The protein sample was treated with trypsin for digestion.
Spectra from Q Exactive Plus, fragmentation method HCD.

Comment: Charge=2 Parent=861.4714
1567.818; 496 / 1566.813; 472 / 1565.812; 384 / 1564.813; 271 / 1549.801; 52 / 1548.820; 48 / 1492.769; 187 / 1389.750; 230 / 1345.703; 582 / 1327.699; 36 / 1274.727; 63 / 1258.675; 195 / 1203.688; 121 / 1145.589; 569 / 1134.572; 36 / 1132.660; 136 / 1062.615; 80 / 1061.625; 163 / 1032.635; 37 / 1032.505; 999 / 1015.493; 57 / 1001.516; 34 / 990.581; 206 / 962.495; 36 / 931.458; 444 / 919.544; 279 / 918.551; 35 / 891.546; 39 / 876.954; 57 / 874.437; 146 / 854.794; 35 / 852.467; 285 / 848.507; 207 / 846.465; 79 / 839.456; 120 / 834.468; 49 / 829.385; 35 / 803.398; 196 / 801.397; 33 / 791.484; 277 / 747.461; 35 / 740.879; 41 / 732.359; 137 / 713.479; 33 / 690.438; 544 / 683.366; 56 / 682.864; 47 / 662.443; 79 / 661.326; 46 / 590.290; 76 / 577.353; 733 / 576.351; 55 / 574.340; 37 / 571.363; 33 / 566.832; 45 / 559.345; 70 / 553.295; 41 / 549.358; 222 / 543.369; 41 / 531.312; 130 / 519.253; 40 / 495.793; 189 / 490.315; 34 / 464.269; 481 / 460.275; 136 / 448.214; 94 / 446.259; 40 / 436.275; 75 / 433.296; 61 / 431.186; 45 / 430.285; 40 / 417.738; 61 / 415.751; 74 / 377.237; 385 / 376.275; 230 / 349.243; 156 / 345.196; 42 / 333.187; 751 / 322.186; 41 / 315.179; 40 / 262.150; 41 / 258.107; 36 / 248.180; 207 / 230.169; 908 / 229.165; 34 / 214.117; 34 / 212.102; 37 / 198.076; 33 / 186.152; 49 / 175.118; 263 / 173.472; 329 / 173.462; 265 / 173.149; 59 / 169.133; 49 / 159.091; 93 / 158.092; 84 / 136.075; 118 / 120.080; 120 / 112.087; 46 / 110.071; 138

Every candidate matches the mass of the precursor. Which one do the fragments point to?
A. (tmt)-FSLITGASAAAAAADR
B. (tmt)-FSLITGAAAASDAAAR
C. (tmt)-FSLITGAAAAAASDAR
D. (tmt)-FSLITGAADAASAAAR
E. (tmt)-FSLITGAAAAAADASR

E - (tmt)-FSLITGAAAAAADASR.

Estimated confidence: 99%
Ion assignments: 175.12 = y1, 262.15 = y2, 333.19 = y3, 448.21 = y4, 519.25 = y5, 590.29 = y6, 661.33 = y7, 732.36 = y8, 803.40 = y9, 874.44 = y10, 931.46 = y11, 1032.51 = y12, 1145.59 = y13, 1258.68 = y14, 1345.70 = y15, 377.24 = b1, 464.27 = b2, 577.35 = b3, 690.44 = b4, 791.48 = b5, 848.51 = b6, 919.54 = b7, 990.58 = b8, 1061.63 = b9, 1132.66 = b10, 1203.69 = b11, 1274.73 = b12, 1389.75 = b13, 158.09 = y1-NH3, 315.18 = y3-H2O, 431.19 = y4-NH3, 1327.70 = y15-H2O, 446.26 = b2-H2O, 559.35 = b3-H2O, 349.24 = a1, 436.28 = a2, 549.36 = a3, 662.44 = a4, 891.55 = a7, 852.47 = parent-H2O^2, 214.12 = internal AAA, 258.11 = internal AAD, 112.09 = immonium R-NH3, 120.08 = immonium F, 230.17 = cleaved tag